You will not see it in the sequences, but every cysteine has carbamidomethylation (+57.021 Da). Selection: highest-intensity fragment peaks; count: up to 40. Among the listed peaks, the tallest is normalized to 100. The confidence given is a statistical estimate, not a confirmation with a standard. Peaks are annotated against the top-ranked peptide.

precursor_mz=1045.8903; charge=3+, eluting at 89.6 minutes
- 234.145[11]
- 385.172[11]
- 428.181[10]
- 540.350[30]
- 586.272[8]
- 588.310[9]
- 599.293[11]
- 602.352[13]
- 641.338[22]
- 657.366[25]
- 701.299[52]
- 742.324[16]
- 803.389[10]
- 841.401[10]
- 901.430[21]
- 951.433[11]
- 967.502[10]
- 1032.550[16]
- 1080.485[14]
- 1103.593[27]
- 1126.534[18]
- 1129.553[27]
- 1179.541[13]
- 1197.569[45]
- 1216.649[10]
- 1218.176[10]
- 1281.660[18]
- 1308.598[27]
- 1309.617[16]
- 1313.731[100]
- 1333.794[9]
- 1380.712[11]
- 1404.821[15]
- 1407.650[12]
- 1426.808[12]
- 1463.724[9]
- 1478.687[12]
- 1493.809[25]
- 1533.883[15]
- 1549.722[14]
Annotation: 1333.794 is y12, 1404.821 is y13, 1533.883 is y14, 586.272 is b4, 701.299 is b5, 901.430 is b15^2
Interpretation: NRWEDPGKQLYN(+0.98)VEATSYALLALLQLK as its M+1 isotope, tentative or NRWEDPGKQ(+0.98)LYNVEATSYALLALLQLK as its M+1 isotope, speculative

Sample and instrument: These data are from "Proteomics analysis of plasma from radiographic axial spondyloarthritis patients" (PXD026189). The sample comes from Homo sapiens. Experimental condition: material: depleted plasma; treatment: adalimumab; clinical group: axial spondyloarthritis, non-responder. Protein digestion was performed with trypsin. Measured on Q Exactive HF.